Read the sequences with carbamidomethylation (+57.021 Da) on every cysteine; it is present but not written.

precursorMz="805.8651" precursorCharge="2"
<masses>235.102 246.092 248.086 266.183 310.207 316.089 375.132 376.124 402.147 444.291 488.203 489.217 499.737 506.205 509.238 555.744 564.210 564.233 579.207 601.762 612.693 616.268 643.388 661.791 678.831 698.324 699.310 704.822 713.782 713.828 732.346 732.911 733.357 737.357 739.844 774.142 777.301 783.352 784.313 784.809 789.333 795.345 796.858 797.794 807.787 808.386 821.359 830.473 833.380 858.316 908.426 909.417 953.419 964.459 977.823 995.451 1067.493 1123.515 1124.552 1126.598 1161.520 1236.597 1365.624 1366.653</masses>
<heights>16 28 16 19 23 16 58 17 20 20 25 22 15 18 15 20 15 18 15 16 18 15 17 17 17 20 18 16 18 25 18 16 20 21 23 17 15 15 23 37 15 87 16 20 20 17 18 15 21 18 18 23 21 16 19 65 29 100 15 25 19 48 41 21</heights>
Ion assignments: 1123.515: y11, 795.345: y7, 995.451: y9, 375.132: b3, 1236.597: y12, 1365.624: y13, 246.092: b2, 739.844: y14-H2O^2, 908.426: y8, 796.858: prec-H2O^2, 616.268: b6
Top hit: NMEIGASLFDEEGAK (0.90)
Theoretical neutral mass: 1609.7294 Da | Bonds covered: 6 of 14 | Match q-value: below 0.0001

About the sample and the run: The proteins were cleaved with trypsin. Instrument | timsTOF Pro.